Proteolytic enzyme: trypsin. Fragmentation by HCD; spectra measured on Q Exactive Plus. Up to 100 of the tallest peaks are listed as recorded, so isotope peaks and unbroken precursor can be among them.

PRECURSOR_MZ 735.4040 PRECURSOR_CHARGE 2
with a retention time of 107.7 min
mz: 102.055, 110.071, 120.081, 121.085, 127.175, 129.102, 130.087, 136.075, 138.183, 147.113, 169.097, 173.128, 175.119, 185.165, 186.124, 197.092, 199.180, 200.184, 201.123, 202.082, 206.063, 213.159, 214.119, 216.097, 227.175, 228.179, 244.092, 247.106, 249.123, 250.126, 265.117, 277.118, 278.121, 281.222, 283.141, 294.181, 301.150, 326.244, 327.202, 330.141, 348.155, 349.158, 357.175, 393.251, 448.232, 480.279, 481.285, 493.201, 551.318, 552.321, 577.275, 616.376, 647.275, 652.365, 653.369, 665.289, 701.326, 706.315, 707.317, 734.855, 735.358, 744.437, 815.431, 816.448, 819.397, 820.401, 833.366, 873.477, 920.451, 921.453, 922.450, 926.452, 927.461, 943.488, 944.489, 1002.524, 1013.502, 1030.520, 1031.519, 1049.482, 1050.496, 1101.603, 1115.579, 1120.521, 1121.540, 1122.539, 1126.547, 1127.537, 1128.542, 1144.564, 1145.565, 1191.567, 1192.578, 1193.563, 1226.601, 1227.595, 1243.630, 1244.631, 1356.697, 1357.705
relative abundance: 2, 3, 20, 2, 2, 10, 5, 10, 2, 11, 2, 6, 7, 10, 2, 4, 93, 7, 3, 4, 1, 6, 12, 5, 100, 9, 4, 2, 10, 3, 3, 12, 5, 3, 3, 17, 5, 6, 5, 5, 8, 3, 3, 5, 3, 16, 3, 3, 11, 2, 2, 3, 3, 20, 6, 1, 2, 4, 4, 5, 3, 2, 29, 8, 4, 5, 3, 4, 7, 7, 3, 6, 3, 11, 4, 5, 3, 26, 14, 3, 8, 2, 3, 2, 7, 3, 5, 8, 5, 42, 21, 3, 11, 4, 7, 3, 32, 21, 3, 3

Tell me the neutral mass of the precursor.
Mass (neutral) 1468.793 Da, computed as (m/z − 1.00728) × 2.

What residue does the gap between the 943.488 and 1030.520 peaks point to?
A residue mass of 87.032, that of serine (S), matches the observed gap of 87.032.

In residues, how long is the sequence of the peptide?
13 amino acid residues.

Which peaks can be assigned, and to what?
m/z 147.11: y1 +K
m/z 294.18: y2 +F
m/z 393.25: y3 +V
m/z 480.28: y4 +S
m/z 551.32: y5 +A
m/z 652.37: y6 +T
m/z 815.43: y7 +Y
m/z 943.49: y8 +Q
m/z 1030.52: y9 +S
m/z 1144.56: y10 +N
m/z 1243.63: y11 +V
m/z 227.18: b2 +IL
m/z 326.24: b3 +V
m/z 129.10: y1-18
m/z 130.09: y1-17
m/z 1013.50: y9-17
m/z 1126.55: y10-18
m/z 1127.54: y10-17
m/z 1226.60: y11-17
m/z 199.18: a2
m/z 185.17: internal LV-28
m/z 186.12: internal VN-28
m/z 202.08: internal NS
m/z 213.16: internal LV
m/z 214.12: internal VN
m/z 216.10: internal SQ
m/z 247.11: internal YT-18
m/z 265.12: internal YT
m/z 283.14: internal VNS-18
m/z 301.15: internal VNS
m/z 327.20: internal LVN
m/z 330.14: internal NSQ
m/z 493.20: internal NSQY
m/z 120.08: immonium F
m/z 136.08: immonium Y
m/z 121.09: immonium F+i
m/z 200.18: a2+i
m/z 228.18: b2+i
m/z 481.29: y4+i
m/z 552.32: y5+i
m/z 653.37: y6+i
m/z 944.49: y8+i
m/z 1031.52: y9+i
m/z 1128.54: y10-17+i
m/z 1145.57: y10+i
m/z 1227.60: y11-17+i
m/z 1244.63: y11+i

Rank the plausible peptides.
ILVNSQYTASVFK
Probability: 99%
Could also be: -

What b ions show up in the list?
b2 and b3.

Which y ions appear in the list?
y1, y2, y3, y4, y5, y6, y7, y8, y9, y10 and y11.

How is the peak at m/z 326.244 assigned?
At m/z 326.244 the ion is b3, which denotes the first 3 residues (ILV), charge 1+.